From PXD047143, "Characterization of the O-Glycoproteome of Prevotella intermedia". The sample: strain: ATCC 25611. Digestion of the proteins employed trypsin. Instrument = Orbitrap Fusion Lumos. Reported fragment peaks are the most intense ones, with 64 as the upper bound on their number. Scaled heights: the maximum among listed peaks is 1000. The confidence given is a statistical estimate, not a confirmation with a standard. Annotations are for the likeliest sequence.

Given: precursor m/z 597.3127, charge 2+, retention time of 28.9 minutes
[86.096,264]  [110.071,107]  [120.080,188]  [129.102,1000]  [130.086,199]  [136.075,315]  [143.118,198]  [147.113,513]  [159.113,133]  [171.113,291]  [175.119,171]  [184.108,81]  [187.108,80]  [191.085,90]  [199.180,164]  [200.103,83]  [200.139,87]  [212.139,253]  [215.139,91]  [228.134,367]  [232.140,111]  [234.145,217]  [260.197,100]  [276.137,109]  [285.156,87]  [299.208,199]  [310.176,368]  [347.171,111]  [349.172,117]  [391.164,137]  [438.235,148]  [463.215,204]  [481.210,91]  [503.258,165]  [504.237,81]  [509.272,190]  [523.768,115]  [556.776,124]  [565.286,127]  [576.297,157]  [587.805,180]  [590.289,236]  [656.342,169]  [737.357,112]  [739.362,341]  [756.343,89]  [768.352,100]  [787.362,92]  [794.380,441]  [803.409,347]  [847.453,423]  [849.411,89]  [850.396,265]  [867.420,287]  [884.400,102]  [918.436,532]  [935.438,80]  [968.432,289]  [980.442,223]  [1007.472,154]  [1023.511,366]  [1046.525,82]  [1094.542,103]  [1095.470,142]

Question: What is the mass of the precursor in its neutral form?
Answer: 1192.611 Da. Working: subtract the proton mass 1.00728 from the m/z, then multiply by 2.

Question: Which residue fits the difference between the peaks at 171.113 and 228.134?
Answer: Gap: 57.021 | Match: glycine (G) | Residue mass: 57.021

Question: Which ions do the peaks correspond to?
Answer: {"y1 +K": 147.113, "y2 +S": 234.145, "y3 +D": 349.172, "y4 +N": 463.215, "y5 +I": 576.297, "y6 +Y": 739.362, "y7 +Q": 867.420, "y9 +GV": 1023.511, "y10 +A": 1094.542, "b2 +VA": 171.113, "b3 +G": 228.134, "y1-18": 129.102, "y1-17": 130.086, "y7-18": 849.411, "y7-17": 850.396, "y9-18^2": 503.258, "b5-17": 438.235, "a2": 143.118, "a3": 200.139, "GVQ internal": 285.156, "immonium L/I": 86.096, "immonium Y": 136.075}

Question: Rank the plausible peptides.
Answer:
  VAGVQYINDSK: high
Probable second peptide in the scan: M[Oxidation]KDFFAQYK/2 at m/z 597.29, with b2 276.137, y2 310.176, b3 391.164, y4 509.272, y5 656.342, b6 756.343, y6 803.409, b7 884.400, y7 918.436, y8 1046.525